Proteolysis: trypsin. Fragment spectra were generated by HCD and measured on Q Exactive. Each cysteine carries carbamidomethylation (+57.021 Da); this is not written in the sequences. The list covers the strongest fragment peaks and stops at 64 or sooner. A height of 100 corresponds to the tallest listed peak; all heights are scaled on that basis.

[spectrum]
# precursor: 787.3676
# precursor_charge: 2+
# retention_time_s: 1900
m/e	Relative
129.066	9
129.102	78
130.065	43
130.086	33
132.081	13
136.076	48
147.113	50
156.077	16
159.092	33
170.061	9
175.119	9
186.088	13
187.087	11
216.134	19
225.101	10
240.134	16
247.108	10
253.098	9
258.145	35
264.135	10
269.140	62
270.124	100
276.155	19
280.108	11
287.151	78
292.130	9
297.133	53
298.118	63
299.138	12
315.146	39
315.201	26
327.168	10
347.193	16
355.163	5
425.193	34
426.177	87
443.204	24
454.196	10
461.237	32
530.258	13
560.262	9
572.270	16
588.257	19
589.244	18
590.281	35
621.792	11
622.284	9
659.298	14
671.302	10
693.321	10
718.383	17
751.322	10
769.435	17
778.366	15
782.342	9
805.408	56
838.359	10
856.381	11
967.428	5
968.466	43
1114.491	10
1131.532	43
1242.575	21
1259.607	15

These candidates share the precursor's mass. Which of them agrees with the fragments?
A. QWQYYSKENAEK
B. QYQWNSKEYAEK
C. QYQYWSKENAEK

A, that is, QWQYYSKENAEK. Compare the matched b and y ions: 12 for A, 5 for B and 8 for C.

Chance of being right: 99%
Fragment assignments:
  426.177 b3-NH3
  129.102 y1-H2O
  287.151 a2
  298.118 b2-NH3
  805.408 y7
  297.133 b2-H2O
  147.113 y1
  136.076 imm Y
  968.466 y8
  1131.532 y9
  315.146 b2
  590.281 y5
  258.145 y2-H2O
  425.193 b3-H2O
  159.092 imm W
  130.086 y1-NH3
  461.237 y4
  443.204 b3
  1242.575 y10-NH3
  588.257 b4-H2O
  216.134 int. SK
  276.155 y2
  589.244 b4-NH3
  718.383 y6
  347.193 y3
  572.270 y5-H2O
  1259.607 y10
  778.366 p-H2O²⁺
  186.088 int. NA
  621.792 y10-NH3²⁺
  751.322 b5-H2O
  264.135 int. QY-CO
  838.359 b6-H2O
  292.130 int. QY
  967.428 b7-NH3